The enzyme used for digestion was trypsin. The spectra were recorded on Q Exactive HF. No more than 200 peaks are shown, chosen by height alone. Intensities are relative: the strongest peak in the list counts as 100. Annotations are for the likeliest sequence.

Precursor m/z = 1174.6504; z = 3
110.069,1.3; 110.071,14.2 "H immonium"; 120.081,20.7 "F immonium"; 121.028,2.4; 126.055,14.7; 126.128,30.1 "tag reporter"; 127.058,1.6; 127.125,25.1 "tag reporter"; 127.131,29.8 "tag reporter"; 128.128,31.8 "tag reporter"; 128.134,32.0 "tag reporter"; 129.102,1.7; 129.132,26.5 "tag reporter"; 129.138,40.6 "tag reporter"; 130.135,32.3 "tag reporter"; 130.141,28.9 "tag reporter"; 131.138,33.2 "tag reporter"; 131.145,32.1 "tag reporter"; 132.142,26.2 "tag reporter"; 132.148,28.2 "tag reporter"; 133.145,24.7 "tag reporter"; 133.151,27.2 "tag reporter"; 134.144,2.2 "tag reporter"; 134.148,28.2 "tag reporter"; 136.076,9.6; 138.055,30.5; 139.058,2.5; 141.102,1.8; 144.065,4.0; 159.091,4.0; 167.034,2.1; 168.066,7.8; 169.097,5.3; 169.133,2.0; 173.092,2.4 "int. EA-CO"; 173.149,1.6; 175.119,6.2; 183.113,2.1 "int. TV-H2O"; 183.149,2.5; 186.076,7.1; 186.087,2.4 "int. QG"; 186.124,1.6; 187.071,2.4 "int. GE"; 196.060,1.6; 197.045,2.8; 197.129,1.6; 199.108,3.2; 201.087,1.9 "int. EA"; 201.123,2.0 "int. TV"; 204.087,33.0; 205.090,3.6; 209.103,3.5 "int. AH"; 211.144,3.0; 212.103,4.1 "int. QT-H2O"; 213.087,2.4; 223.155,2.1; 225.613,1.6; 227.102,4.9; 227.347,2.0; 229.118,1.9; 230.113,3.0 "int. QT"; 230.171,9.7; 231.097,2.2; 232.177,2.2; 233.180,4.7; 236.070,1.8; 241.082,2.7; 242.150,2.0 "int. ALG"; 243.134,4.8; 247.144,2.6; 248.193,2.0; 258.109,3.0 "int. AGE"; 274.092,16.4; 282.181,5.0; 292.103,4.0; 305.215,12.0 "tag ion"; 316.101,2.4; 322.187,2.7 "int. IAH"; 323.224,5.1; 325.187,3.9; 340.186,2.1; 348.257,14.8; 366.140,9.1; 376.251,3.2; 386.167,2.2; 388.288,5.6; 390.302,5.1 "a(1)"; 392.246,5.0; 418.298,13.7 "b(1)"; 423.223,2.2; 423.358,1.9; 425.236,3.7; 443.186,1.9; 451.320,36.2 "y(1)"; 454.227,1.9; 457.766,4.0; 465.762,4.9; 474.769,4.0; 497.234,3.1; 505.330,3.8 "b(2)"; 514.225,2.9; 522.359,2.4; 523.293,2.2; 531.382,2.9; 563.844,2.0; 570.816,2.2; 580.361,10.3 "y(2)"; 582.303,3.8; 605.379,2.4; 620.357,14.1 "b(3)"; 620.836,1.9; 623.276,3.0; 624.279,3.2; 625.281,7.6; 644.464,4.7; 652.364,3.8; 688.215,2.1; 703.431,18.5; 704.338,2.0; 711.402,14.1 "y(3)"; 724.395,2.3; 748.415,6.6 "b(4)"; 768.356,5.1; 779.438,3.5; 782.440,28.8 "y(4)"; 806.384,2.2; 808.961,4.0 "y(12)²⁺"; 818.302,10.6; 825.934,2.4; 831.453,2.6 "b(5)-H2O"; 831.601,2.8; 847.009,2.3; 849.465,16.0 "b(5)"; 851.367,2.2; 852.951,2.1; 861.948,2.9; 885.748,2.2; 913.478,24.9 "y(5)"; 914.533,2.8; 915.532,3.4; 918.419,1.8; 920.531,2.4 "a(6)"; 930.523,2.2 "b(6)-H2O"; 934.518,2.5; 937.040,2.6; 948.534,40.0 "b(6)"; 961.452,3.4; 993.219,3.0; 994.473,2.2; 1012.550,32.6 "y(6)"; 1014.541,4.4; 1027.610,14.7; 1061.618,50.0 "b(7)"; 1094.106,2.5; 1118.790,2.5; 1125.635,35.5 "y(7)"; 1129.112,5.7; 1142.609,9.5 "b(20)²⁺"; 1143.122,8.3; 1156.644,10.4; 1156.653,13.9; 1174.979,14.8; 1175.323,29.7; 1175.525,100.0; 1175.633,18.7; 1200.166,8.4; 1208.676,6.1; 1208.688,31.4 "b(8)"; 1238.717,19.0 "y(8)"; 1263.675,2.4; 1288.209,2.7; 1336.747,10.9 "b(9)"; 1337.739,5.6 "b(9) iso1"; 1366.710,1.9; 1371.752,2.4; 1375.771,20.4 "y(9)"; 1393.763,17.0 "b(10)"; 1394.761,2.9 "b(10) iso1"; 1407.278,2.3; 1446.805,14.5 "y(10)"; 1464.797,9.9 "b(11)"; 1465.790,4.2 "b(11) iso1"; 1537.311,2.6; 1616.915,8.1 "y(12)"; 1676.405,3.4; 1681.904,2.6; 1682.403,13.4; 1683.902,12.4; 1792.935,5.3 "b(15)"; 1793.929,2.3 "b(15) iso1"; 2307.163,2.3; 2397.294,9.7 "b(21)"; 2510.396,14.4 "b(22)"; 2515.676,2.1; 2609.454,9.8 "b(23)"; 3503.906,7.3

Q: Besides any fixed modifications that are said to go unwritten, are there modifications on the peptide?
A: Modified: yes (a TMTpro tag on the N-terminus and a TMTpro tag on K28).

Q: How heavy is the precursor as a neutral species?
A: Using (m/z − 1.00728) × 3, the mass is 3520.929 Da.

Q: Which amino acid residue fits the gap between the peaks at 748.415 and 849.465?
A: Here the gap is 101.050, a match for threonine (T) with its residue mass of 101.048.

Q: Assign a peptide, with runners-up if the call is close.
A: (+304.21)-LSDQTVLFQGAGEAALGIAHLIVMAMEK(+304.21)
How sure: 0.99

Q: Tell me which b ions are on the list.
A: b1, b2, b3, b4, b5, b6, b7, b8, b9, b10, b11, b15, b20, b21, b22 and b23.

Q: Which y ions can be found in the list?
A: y1, y2, y3, y4, y5, y6, y7, y8, y9, y10 and y12.

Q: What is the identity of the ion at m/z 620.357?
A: Ion: b(3). m/z: 620.357. Corresponds to the first 3 residues (LSD), charge 1+.

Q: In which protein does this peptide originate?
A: NADP-dependent malic enzyme (Me1, P13697), residues 292 to 319.